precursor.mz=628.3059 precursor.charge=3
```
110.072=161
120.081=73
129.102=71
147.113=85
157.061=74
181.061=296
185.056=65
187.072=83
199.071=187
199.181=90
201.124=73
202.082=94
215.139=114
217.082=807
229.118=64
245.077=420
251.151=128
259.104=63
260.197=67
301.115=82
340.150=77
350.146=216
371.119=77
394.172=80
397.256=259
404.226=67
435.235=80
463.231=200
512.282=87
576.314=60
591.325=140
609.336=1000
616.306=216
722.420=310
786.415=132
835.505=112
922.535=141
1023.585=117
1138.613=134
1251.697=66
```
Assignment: DESNGELDTSLLPDHLK, very high, 99%
Molecular formula: C79H127N21O32 | Calculated monoisotopic mass: 1881.8956 Da | Explained intensity: 75% | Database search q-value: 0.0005 | Neutral mass: 1881.896 Da | Order taken from the database: D1-E2, S3-E6
Fragment matches:
imm H 110.07
y1-H2O 129.10
y1 147.11
internal GE 187.07
internal SL 201.12
internal SN 202.08
a2 217.08
internal LD 229.12
b2 245.08
internal HL 251.15
internal SNG 259.10
y2 260.20
internal NGE 301.12
internal PDH 350.15
y3 397.26
internal LPDH 463.23
y4 512.28
y5-H2O 591.33
y5 609.34
y6 722.42
y7 835.51
y8 922.54
y9 1023.59
y10 1138.61
y11 1251.70

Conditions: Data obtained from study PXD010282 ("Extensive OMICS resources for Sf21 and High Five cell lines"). The study covers Spodoptera frugiperda and Trichoplusia ni. Experimental condition: strain: Sf21; material: cells; extract: tryptic peptides, high pH reversed-phase prefractionated; method: MaxQuant Andromeda peak list, HCD FTMS. Enzymatic digestion was performed using trypsin. Fragments with a clear isotope pattern were recalculated as singly charged ions.